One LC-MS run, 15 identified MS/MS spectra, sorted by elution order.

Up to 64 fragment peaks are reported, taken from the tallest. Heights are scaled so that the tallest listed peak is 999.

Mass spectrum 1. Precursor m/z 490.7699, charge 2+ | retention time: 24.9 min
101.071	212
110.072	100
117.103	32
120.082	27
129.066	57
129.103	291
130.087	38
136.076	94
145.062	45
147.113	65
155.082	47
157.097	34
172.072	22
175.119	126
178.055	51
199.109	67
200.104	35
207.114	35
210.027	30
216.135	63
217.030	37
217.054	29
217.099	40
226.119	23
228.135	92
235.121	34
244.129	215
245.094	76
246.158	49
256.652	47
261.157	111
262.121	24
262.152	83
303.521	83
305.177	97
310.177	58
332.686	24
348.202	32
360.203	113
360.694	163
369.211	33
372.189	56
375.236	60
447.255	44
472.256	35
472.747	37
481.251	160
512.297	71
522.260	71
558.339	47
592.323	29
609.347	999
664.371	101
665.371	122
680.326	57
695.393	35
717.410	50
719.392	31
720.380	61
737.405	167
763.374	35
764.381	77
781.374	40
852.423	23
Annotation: 609.347 = y5, 129.103 = int(GV-CO), 244.129 = b3, 101.071 = immonium Q, 737.405 = y6, 360.694 = y6-NH3++, 175.119 = y1, 360.203 = y6-H2O++, 110.072 = immonium H, 305.177 = y5++, 228.135 = int(VQ), 262.152 = y2, 512.297 = y4, 216.135 = a3, 720.380 = y6-NH3, 375.236 = y3, 372.189 = b4, 256.652 = y4++, 145.062 = b2, 447.255 = y8++, 157.097 = int(GV), 235.121 = int(PH), 369.211 = y6++, 348.202 = int(PHI), 719.392 = b7, 592.323 = y5-NH3, 226.119 = b3-H2O
Sequence: SGVQPHISR
Probability: 99%
Alternative assignments: none
Modifications: none
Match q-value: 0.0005
Observed mass: 979.525 Da

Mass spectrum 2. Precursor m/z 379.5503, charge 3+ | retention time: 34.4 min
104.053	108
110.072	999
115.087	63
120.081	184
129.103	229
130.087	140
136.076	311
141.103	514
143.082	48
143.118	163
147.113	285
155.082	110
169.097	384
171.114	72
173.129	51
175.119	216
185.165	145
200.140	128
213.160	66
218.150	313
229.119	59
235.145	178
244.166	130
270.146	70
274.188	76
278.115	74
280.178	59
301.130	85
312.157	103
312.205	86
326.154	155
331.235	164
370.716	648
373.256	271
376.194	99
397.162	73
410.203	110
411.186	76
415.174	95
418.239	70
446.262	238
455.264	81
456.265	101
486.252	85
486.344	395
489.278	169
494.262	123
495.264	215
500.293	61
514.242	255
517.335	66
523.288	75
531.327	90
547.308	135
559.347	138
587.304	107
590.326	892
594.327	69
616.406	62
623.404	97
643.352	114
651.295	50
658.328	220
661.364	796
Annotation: 110.072 = immonium H, 486.344 = y4, 136.076 = immonium Y, 373.256 = y3, 514.242 = b4, 175.119 = y1, 326.154 = b5++, 623.404 = y5, 415.174 = b3, 312.205 = y5++, 301.130 = b2, 274.188 = y2, 397.162 = b3-H2O, 500.293 = y8++, 651.295 = b5
Sequence: HYNVHLVVR
Probability: 99%
Alternative assignments: none
Modifications: none
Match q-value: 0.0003
Observed mass: 1135.629 Da

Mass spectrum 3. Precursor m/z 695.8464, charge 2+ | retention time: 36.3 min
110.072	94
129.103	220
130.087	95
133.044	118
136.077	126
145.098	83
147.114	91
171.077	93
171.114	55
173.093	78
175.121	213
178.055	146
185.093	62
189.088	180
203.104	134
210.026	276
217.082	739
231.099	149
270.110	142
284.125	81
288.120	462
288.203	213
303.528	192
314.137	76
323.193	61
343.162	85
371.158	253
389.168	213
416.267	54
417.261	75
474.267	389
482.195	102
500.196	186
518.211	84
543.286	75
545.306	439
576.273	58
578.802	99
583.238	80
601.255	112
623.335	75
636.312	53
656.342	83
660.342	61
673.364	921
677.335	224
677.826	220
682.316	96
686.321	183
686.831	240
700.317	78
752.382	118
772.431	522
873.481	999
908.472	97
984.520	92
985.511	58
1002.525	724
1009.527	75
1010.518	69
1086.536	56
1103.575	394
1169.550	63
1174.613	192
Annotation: 873.481 = y8, 673.364 = y6, 217.082 = b2, 1002.525 = y9, 772.431 = y7, 288.120 = b3, 545.306 = y5, 1103.575 = y10, 474.267 = y4, 371.158 = b4-H2O, 288.203 = y2, 175.121 = y1, 389.168 = b4, 1174.613 = y11, 500.196 = b5-H2O, 189.088 = a2, 231.099 = int(TE), 270.110 = b3-H2O, 203.104 = int(TE-CO), 578.802 = y11-H2O++, 984.520 = y9-H2O, 518.211 = b5, 656.342 = y6-NH3, 145.098 = int(AT-CO), 700.317 = b7-H2O, 173.093 = int(AT), 543.286 = y10-H2O++, 1086.536 = y10-NH3, 636.312 = y12-H2O++
Sequence: TDATETVQAGELR
Probability: 99%
Alternative assignments: none
Modifications: none
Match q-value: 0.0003
Observed mass: 1389.678 Da

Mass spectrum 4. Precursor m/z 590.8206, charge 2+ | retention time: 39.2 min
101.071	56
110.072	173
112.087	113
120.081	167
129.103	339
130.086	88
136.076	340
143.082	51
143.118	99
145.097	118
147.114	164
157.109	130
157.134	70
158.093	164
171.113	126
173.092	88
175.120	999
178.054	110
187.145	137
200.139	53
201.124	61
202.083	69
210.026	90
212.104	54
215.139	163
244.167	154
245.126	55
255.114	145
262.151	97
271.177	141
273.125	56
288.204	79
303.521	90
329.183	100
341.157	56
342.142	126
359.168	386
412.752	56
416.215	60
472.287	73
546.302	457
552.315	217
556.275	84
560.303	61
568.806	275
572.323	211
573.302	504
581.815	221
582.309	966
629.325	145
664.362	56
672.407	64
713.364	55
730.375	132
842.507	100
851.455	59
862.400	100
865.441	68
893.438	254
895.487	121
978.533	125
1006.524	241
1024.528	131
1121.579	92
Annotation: 175.120 = y1, 582.309 = p-NH3++, 136.076 = immonium Y, 893.438 = b7, 1006.524 = b8, 581.815 = p-H2O++, 552.315 = y4, 158.093 = y1-NH3, 629.325 = b5, 271.177 = y2-NH3, 730.375 = b6, 1024.528 = y8, 157.109 = y1-H2O, 978.533 = a8, 895.487 = y7, 112.087 = immonium R-NH3, 288.204 = y2, 865.441 = a7
Sequence: RETLETYIR
Probability: 99%
Alternative assignments: none
Modifications: none
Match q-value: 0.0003
Observed mass: 1179.627 Da

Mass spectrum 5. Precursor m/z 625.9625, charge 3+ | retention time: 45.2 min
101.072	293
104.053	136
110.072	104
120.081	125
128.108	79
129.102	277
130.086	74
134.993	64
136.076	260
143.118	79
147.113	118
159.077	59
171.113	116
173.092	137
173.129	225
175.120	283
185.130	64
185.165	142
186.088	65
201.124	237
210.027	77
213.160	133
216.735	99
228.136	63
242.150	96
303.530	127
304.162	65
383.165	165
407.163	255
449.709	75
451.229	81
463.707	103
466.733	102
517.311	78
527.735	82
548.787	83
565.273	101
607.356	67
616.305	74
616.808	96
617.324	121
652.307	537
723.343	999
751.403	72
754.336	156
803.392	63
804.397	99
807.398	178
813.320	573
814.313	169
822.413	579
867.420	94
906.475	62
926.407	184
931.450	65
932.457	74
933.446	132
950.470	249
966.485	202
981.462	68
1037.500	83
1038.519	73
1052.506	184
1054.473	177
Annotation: 723.343 = y6, 822.413 = y7, 813.320 = b8, 652.307 = y5, 101.072 = immonium Q, 175.120 = y1, 407.163 = b8++, 950.470 = y8, 926.407 = b9, 1054.473 = b10, 383.165 = b4, 104.053 = immonium M, 933.446 = y8-NH3, 120.081 = immonium F, 171.113 = int(VA), 110.072 = immonium H, 463.707 = b9++, 466.733 = y8-H2O++, 565.273 = y4, 804.397 = y7-H2O, 242.150 = int(IQ), 527.735 = b10++, 451.229 = y3, 143.118 = int(VA-CO), 932.457 = y8-H2O, 304.162 = y2, 228.136 = int(QV), 159.077 = b2
Sequence: GTHSPSMDIQVASNFER
Probability: 99%
Alternative assignments: none
Modifications: none
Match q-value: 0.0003
Observed mass: 1874.866 Da

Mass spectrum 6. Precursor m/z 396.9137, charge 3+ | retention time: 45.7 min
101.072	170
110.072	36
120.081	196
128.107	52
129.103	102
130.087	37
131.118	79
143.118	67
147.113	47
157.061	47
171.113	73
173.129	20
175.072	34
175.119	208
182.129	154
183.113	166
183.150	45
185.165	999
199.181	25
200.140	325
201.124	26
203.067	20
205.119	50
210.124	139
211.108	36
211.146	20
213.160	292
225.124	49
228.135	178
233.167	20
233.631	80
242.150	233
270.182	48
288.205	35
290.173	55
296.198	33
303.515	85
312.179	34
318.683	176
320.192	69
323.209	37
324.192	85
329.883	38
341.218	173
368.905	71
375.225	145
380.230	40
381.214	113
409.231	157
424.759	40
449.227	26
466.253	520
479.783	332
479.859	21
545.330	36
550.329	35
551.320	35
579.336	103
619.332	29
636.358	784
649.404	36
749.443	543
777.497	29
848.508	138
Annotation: 185.165 = a2, 636.358 = y6, 749.443 = y7, 466.253 = y4, 200.140 = int(QV-CO), 213.160 = b2, 242.150 = int(LQ), 175.119 = y1, 228.135 = int(QV), 318.683 = y6++, 341.218 = b3, 101.072 = immonium Q, 409.231 = y3, 375.225 = y7++, 848.508 = y8, 579.336 = y5, 324.192 = b3-NH3, 233.631 = y4++, 171.113 = int(IG), 143.118 = int(IG-CO), 290.173 = y5++, 205.119 = y3++, 270.182 = int(VIG), 424.759 = y8++, 323.209 = b3-H2O, 545.330 = y10++, 110.072 = immonium H, 312.179 = y2, 619.332 = y6-NH3, 449.227 = y4-NH3
Sequence: VLQVIGLGPHR
Probability: 99%
Alternative assignments: none
Modifications: none
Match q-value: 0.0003
Observed mass: 1187.719 Da

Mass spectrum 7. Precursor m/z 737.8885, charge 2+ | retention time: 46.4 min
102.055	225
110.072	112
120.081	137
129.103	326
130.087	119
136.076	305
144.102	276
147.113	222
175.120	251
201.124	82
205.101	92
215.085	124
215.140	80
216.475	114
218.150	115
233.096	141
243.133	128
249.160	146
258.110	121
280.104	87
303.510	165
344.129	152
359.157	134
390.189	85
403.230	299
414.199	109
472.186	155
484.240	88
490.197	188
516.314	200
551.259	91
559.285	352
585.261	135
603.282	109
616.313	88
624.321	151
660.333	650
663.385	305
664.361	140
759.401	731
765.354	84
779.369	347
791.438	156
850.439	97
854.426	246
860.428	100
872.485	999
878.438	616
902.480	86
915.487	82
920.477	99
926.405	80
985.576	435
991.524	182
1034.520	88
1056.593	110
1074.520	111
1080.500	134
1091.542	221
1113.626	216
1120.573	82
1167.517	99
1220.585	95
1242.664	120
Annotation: 872.485 = y8, 759.401 = y7, 660.333 = y6, 985.576 = y9, 559.285 = y5, 175.120 = y1, 102.055 = immonium E, 1113.626 = y11, 490.197 = b5, 472.186 = b5-H2O, 344.129 = b3-H2O, 233.096 = b2, 359.157 = int(TEGA), 215.085 = b2-H2O, 258.110 = int(EGA), 1242.664 = y12, 603.282 = b6, 205.101 = a2
Sequence: MTEGAILVTPATDR
Probability: 99%
Alternative assignments: none
Modifications: none
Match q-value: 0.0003
Observed mass: 1473.762 Da

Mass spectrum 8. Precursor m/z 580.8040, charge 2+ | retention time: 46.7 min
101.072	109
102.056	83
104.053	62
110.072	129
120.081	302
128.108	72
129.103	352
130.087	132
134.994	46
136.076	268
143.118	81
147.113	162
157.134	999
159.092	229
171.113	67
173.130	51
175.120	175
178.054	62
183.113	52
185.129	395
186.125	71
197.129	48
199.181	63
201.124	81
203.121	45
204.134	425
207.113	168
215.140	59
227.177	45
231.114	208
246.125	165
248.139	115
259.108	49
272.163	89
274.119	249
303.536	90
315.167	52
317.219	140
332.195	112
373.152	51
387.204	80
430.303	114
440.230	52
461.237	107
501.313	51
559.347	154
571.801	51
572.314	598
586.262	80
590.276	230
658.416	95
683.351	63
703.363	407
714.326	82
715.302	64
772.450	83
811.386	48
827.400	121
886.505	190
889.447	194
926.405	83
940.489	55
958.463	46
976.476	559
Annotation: 204.134 = y2, 703.363 = y6, 129.103 = y1-H2O, 590.276 = y5, 159.092 = immonium W, 889.447 = y7, 147.113 = y1, 130.087 = y1-NH3, 332.195 = y3, 101.072 = immonium Q, 461.237 = y4, 272.163 = b3, 102.056 = immonium E, 201.124 = b2, 186.125 = y2-H2O, 183.113 = b2-H2O, 440.230 = b4-H2O, 315.167 = y3-NH3, 173.130 = a2, 571.801 = p-H2O++
Sequence: SIAWLEEQGK
Probability: 99%
Alternative assignments: none
Modifications: none
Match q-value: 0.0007
Observed mass: 1159.593 Da

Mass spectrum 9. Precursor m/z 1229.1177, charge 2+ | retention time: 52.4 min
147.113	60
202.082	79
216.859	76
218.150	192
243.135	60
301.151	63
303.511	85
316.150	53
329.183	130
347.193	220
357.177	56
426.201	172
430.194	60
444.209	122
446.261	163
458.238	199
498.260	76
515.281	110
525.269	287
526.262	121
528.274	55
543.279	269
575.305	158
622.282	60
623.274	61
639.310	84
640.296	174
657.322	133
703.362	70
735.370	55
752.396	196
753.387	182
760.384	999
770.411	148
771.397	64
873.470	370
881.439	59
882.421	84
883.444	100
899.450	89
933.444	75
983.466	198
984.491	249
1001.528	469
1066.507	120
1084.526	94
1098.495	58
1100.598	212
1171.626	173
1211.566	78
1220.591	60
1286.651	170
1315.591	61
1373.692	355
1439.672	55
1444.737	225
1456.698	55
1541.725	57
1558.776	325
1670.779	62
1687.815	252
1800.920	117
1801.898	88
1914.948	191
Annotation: 760.384 = y7, 1001.528 = y9, 873.470 = y8, 1373.692 = y13, 1558.776 = y15, 525.269 = b5-H2O, 543.279 = b5, 1687.815 = y16, 1444.737 = y14, 347.193 = y3, 1100.598 = y10, 752.396 = b7-H2O, 218.150 = y2, 1914.948 = y18, 753.387 = b7-NH3, 640.296 = b6-NH3, 1171.626 = y11, 426.201 = b4-H2O, 1286.651 = y12, 446.261 = y4, 575.305 = y5, 770.411 = b7, 657.322 = b6, 329.183 = y3-H2O, 444.209 = b4, 515.281 = a5, 1084.526 = b10, 899.450 = b8, 882.421 = b8-NH3, 639.310 = b6-H2O, 202.082 = int(SN), 703.362 = y6, 301.151 = int(SNV), 1670.779 = y16-NH3, 147.113 = y1, 1220.591 = p-NH3++, 243.135 = b2, 881.439 = b8-H2O, 357.177 = int(NLE), 1456.698 = b14, 1439.672 = b14-NH3
Sequence: ELSNVNLENASDAVQIGQEVEAK
Probability: 99%
Alternative assignments: none
Modifications: none
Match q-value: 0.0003
Observed mass: 2456.221 Da

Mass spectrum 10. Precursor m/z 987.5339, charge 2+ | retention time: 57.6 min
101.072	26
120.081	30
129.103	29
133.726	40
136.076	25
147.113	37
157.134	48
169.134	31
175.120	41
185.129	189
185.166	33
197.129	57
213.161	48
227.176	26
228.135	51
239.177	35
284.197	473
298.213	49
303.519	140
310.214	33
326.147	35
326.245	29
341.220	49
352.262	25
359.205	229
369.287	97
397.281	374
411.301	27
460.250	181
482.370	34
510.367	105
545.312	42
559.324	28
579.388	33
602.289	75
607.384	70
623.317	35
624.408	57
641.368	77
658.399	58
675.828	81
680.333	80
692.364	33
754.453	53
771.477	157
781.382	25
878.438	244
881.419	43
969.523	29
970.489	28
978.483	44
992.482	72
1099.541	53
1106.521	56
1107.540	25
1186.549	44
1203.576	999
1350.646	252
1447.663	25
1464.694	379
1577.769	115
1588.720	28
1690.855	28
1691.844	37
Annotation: 1203.576 = y11, 284.197 = b3, 1464.694 = y13, 397.281 = b4, 1350.646 = y12, 878.438 = y8, 359.205 = y3, 185.129 = b2, 460.250 = y4, 771.477 = b7, 1577.769 = y14, 510.367 = b5, 369.287 = a4, 675.828 = y12++, 680.333 = y6, 602.289 = y11++, 992.482 = y9, 607.384 = b6-NH3, 624.408 = b6, 1106.521 = y10, 754.453 = b7-NH3, 228.135 = int(LN), 341.220 = int(LLN), 157.134 = a2, 213.161 = int(IV), 1186.549 = y11-NH3, 175.120 = y1, 1691.844 = y15 M+1, 326.147 = int(PNN), 623.317 = y5, 482.370 = a5, 185.166 = int(IV-CO), 120.081 = immonium F, 326.245 = int(IVL), 1690.855 = y15, 227.176 = int(LL), 781.382 = y7, 136.076 = immonium Y, 1447.663 = y13-NH3
Sequence: AIVLLNFPNNPTGYTPSR
Probability: 99%
Alternative assignments: none
Modifications: none
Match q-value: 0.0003
Observed mass: 1973.053 Da

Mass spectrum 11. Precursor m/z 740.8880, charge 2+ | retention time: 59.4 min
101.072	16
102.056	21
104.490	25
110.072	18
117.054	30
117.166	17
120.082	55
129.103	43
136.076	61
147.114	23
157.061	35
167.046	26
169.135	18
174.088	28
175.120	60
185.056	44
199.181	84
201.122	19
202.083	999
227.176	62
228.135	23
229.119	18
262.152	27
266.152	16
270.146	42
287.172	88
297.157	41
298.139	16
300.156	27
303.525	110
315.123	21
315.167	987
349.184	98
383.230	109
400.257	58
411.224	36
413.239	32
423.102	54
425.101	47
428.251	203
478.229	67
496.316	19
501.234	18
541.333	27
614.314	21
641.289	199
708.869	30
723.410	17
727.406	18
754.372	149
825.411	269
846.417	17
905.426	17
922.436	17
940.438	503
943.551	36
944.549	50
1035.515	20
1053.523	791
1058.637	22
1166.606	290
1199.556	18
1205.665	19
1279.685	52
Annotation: 202.083 = b2, 315.167 = b3, 1053.523 = y9, 940.438 = y8, 1166.606 = y10, 825.411 = y7, 428.251 = b4, 641.289 = y5, 754.372 = y6, 349.184 = y3, 287.172 = a3, 199.181 = int(LI-CO), 478.229 = y4, 227.176 = int(LI), 136.076 = immonium Y, 175.120 = y1, 400.257 = a4, 1279.685 = y11, 185.056 = b2-NH3, 297.157 = b3-H2O, 411.224 = b4-NH3, 413.239 = int(IIDA), 174.088 = a2, 262.152 = y2, 541.333 = b5, 300.156 = int(IDA), 228.135 = int(NL), 102.056 = immonium E, 1035.515 = y9-H2O, 201.122 = int(ID-CO), 229.119 = int(ID), 727.406 = b7, 922.436 = y8-H2O, 298.139 = b3-NH3
Sequence: SNLIIDAIYESSR
Probability: 99%
Alternative assignments: none
Modifications: none
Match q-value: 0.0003
Observed mass: 1479.761 Da

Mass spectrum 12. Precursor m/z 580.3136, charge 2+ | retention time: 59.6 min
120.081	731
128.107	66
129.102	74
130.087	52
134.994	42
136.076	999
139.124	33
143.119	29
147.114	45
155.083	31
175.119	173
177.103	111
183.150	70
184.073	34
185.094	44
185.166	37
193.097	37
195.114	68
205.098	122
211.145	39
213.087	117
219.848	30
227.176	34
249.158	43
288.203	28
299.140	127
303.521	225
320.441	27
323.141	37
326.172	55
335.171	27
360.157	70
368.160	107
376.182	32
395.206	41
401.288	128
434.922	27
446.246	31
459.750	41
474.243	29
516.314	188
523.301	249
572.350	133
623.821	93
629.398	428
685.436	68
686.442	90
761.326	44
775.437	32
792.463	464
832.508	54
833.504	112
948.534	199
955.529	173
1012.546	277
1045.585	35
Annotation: 136.076 = immonium Y, 120.081 = immonium F, 792.463 = y6, 629.398 = y5, 1012.546 = y8, 516.314 = y4, 175.119 = y1, 955.529 = y7, 401.288 = y3, 205.098 = b2, 177.103 = a2, 368.160 = b3, 227.176 = int(LL), 775.437 = y6-NH3, 288.203 = y2
Sequence: FGYYLDLLR
Probability: 99%
Alternative assignments: none
Modifications: none
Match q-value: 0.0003
Observed mass: 1158.613 Da

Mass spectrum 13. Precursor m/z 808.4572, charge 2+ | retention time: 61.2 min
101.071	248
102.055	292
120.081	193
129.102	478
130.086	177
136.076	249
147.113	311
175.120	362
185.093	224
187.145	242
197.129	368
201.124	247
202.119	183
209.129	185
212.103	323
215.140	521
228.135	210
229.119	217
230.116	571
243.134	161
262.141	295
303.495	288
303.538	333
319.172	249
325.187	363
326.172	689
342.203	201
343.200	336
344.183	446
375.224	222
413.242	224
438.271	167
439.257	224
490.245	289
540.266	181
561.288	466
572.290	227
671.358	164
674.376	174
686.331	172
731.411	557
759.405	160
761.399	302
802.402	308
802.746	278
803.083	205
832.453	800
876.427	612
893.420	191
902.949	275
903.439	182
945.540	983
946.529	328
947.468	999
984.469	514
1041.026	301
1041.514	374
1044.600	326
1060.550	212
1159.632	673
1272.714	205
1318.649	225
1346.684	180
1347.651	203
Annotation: 945.540 = y9, 832.453 = y8, 326.172 = b3-H2O, 1159.632 = y11, 731.411 = y7, 215.140 = b2, 344.183 = b3, 197.129 = b2-H2O, 175.120 = y1, 1044.600 = y10, 102.055 = immonium E, 319.172 = y3, 187.145 = a2, 572.290 = b5, 413.242 = int(GEII), 439.257 = b4-H2O, 1272.714 = y12, 674.376 = y6, 671.358 = b6
Sequence: ITEIDVLTGEIIGSR
Probability: 90%
Alternative assignments: none
Modifications: none
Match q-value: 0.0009
Observed mass: 1614.900 Da

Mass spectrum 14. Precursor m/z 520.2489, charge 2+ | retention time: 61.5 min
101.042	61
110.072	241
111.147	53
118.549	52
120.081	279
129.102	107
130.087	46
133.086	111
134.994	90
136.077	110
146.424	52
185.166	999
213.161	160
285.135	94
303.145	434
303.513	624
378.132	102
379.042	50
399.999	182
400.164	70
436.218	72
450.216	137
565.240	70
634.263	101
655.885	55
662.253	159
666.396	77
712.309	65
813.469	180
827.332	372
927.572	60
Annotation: 185.166 = a2, 303.145 = y2, 827.332 = y6, 120.081 = immonium F, 110.072 = immonium H, 213.161 = b2, 450.216 = y3, 378.132 = int(DFD), 285.135 = y2-H2O, 400.164 = int(DFH), 565.240 = y4, 712.309 = y5
Sequence: LVDFDFHF
Probability: 99%
Alternative assignments: none
Modifications: none
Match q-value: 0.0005
Observed mass: 1038.483 Da

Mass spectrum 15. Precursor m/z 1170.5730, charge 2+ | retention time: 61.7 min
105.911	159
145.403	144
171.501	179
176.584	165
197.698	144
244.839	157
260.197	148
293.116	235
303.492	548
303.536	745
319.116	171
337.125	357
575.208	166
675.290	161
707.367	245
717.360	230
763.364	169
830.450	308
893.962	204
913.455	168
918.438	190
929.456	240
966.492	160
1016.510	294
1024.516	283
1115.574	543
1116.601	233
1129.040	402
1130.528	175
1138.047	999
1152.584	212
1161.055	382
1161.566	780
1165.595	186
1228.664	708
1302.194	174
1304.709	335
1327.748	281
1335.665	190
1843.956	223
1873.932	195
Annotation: 1161.566 = p-H2O++, 1228.664 = y11, 1115.574 = y10, 830.450 = y7, 1016.510 = y9, 1024.516 = y20++, 1327.748 = y12, 293.116 = b2, 717.360 = y6, 1843.956 = y18, 893.962 = y17++, 913.455 = y18-H2O++
Sequence: YEGFGPSGSMVIVDALTNNVNR
Probability: 90%
Alternative assignments: none
Modifications: none
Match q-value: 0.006
Observed mass: 2339.131 Da

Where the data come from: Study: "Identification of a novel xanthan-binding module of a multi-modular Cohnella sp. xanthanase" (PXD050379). The sample material stems from Cohnella sp. Sample details: strain: 56 VKM B-36720; genome: JAZDQE000000000; material: culture supernatant (secretome); extract: in-gel tryptic digest. Protein cleavage by trypsin. Fragmentation was carried out by HCD, with Q Exactive HF as the instrument.